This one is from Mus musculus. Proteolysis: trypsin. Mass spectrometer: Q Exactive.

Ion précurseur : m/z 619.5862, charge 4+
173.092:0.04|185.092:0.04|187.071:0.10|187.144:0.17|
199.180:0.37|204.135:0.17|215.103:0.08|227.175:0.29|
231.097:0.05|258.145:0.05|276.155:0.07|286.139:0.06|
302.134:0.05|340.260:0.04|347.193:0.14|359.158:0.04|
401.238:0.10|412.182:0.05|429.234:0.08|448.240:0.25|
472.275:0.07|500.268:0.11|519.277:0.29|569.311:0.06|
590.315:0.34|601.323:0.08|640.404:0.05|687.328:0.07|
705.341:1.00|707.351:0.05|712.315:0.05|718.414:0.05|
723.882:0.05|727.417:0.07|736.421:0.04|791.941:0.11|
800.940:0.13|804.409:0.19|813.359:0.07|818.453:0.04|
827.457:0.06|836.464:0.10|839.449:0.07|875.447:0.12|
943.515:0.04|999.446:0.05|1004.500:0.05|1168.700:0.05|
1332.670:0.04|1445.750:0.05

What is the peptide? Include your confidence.
LILN(+0.98)GKTLKGETTTEAVDAATAEK
Probability: 95%
Other candidates: none

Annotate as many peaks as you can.
mz,ion
705.34,y7
199.18,a2
590.32,y6
227.18,b2
519.28,y5
448.24,y4
804.41,y8
347.19,y3
800.94,b15++
875.45,y9
791.94,b15-H2O++
187.07,int GE
836.46,b16++
215.10,int VD
276.16,y2
687.33,y7-H2O
727.42,b14-H2O++
286.14,int LN(+0.98)G
827.46,b16-H2O++
231.10,int ET
258.15,y2-H2O
302.13,int TEA
640.40,b6
1168.70,b11
173.09,int AT
340.26,b3
359.16,int DAAT
736.42,b14++
943.52,b18++

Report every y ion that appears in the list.
y2, y3, y4, y5, y6, y7, y8 and y9.